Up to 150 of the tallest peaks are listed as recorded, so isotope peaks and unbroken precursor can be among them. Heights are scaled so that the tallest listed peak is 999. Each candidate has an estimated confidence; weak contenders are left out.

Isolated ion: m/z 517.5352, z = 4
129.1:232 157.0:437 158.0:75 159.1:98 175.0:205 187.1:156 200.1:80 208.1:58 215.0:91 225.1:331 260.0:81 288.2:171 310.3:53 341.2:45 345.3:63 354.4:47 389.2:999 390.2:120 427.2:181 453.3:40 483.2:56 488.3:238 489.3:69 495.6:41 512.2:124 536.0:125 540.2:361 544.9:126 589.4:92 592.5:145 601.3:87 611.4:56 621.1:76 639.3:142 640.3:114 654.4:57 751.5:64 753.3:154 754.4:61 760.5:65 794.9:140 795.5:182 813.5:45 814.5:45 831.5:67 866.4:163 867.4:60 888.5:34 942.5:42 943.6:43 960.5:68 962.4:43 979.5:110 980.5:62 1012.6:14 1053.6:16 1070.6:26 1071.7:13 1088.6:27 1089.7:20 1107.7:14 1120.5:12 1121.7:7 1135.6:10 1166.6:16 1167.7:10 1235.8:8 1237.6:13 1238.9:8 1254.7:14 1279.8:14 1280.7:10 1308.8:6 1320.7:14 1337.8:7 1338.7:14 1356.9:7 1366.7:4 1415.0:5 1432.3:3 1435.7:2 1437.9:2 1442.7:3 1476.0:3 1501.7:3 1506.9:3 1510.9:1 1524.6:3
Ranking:
* SHSDIVNLIKEAGNTVTLR, high
Matched intensity: 69%
Backbone bonds with an ion: 15 of 18
Protein's organism: Mus musculus
What each peak is:
b3++ or y1-H2O	157.0
y1	175.0
b2	225.1
y2	288.2
y3	389.2
y3 13C	390.2
b4	427.2
y4	488.3
y4 13C	489.3
a5	512.2
y10-H2O++	536.0
b5	540.2
y10++	544.9
y5	589.4
y11-H2O++	592.5
y11++	601.3
b6	639.3
b12++	654.4
b7	753.3
b7 13C	754.4
y7	760.5
y8-H2O	813.5
y8	831.5
b8	866.4
b8 13C	867.4
y9-H2O	942.5
y9	960.5
b9-NH3	962.4
b9	979.5
b9 13C	980.5
y10-H2O	1070.6
y10-H2O 13C	1071.7
y10	1088.6
y10 13C	1089.7

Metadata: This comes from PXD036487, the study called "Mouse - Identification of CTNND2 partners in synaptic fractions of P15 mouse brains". Biological source: Mus musculus. Brain subcellular fractionation gave CHAPS-solubilised synaptic membranes; co-IP used anti-CTNND2 or IgG cross-linked to protein G magnetic beads; on-bead trypsin/LysC digestion; C18 StageTip desalting; LC-MS/MS on an Orbitrap Fusion. Conditions of this sample: strain: Swiss; material: brain synaptic membrane fraction; time: postnatal day 15. Cleaved with trypsin. The spectra come from Orbitrap Fusion, and fragmentation was by HCD. Fragment m/z values are accurate only to about 0.5.